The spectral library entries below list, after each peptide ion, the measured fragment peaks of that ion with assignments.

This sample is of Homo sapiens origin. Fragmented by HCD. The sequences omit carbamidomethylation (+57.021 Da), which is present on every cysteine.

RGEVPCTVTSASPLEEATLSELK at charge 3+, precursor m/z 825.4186
120.081	100	?
175.119	20	?
183.150	23	PL-CO internal
211.145	19	PL internal
233.165	34	?
261.160	21	?
334.140	51	?
346.180	29	?
355.185	21	?
437.253	29	?
441.219	49	b8-H2O++
442.244	44	b4
450.225	14	b8++
476.273	18	y4
500.748	34	b9++
526.253	33	?
535.259	23	b10-H2O++
570.777	24	b11-H2O++
589.352	20	y5
615.336	41	y11++
690.403	17	y6
699.324	17	b6
761.442	18	y7
782.362	22	b7-H2O
800.373	31	b7
890.487	18	y8
899.441	38	b8
903.468	17	?
1000.484	22	b9
1019.528	33	y9
1114.517	15	?
1115.520	28	?
1132.611	15	y10
1158.559	16	b11
1163.627	17	?
1201.549	38	?
1202.554	84	?
1229.665	84	y11
1245.591	35	b12
1316.697	33	y12
Confidence in the match: confident, 99%

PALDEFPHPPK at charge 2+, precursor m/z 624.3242
110.071	6	H immonium
120.081	6	F immonium
129.102	9	y1-H2O
130.086	4	y1-NH3
141.102	36	a2
147.112	8	y1
169.097	49	b2
173.128	7	?
207.124	6	PH-CO internal
226.155	6	y2-H2O
235.119	6	PH internal
244.165	26	y2
282.181	7	b3
284.009	5	?
323.206	7	y3-H2O
341.218	100	y3
397.208	19	b4
454.217	4	b8++
460.264	3	y4-H2O
478.277	7	y4
526.251	5	b5
540.278	5	y9++
575.329	17	y5
626.257	6	?
641.320	4	?
645.323	5	a6
673.317	9	b6
711.344	5	?
720.358	5	?
722.396	11	y6
739.343	9	?
810.378	5	?
833.425	4	y7-H2O
851.439	16	y7
879.437	8	a8
907.423	18	b8
908.437	9	?
966.467	31	y8
1079.551	34	y9
1150.591	17	y10
Confidence in the match: confident, 99%

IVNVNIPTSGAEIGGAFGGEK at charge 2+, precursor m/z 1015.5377
120.082	16	F immonium
147.114	11	y1
181.098	6	?
185.166	16	a2
186.125	24	VN-CO internal
200.141	10	NI-CO internal
213.161	16	b2
214.120	43	VN internal
228.136	13	NI internal
249.124	12	?
277.121	30	?
327.205	80	b3
328.164	34	NVN internal
341.220	15	?
390.203	12	y4
398.278	17	a4
412.225	6	?
426.273	21	b4
440.292	6	?
441.249	33	NVNI internal
485.311	29	?
495.293	19	?
512.323	5	a5
523.290	29	b5-NH3
540.316	42	b5
554.333	16	?
591.349	6	?
636.376	27	b6-NH3
653.404	44	b6
665.330	5	y7
689.838	9	?
722.351	24	y8
756.469	11	?
835.433	11	y9
919.527	10	?
1092.524	10	?
1166.583	9	?
1179.540	10	?
1377.676	100	y15
1490.752	10	y16
Confidence in the match: confident, 99%

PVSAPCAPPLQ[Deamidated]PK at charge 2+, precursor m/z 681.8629
120.082	12	?
129.103	19	y1-H2O
130.087	7	y1-NH3
133.044	6	C(cam) immonium
136.077	11	?
142.111	29	?
143.119	6	?
147.114	16	y1
169.135	100	a2
170.106	16	?
173.129	6	?
187.109	5	VS internal
187.145	34	?
195.077	6	?
197.130	53	b2
215.141	10	?
226.156	9	y2-H2O
244.167	47	y2
258.091	9	PC internal
266.151	23	b3-H2O
284.162	45	b3
309.195	8	?
327.205	9	a4
329.130	12	APC internal
337.189	34	b4-H2O
355.200	28	b4
437.243	26	PPLQ[Deamidated] internal
449.251	7	?
504.766	30	y9++
508.277	7	?
567.361	8	?
600.750	9	?
737.372	6	?
751.443	12	y7
765.366	24	?
787.451	9	?
911.472	6	y8
1008.525	52	y9
1079.563	8	y10
1166.598	20	y11
Confidence in the match: confident, 99%

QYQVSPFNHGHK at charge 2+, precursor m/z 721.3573
101.072	41	a1
110.072	61	H immonium
122.072	18	?
129.103	32	y1-H2O
130.087	16	y1-NH3
136.076	23	Y immonium
147.113	32	y1
167.094	21	HG-CO internal
178.062	28	?
195.089	86	HG internal
246.125	36	?
247.108	37	?
261.158	25	?
264.135	41	a2
274.120	40	b2-H2O
275.103	21	b2-NH3
292.131	42	b2
348.160	26	?
402.177	42	b3-H2O
403.163	100	b3-NH3
420.187	27	b3
478.252	20	y4
501.247	14	b4-H2O
502.235	15	b4-NH3
502.782	20	?
567.285	16	y10-NH3++
592.297	14	y5
608.285	25	?
690.312	17	PFNHGH internal
703.353	22	?
703.844	38	?
712.355	32	precursor-H2O++
712.846	60	precursor-NH3++
819.399	15	y7-NH3
836.420	75	y7
906.433	17	y8-NH3
923.452	66	y8
1022.517	29	y9
1133.547	19	y10-NH3
1166.640	17	?
Confidence in the match: confident, 99%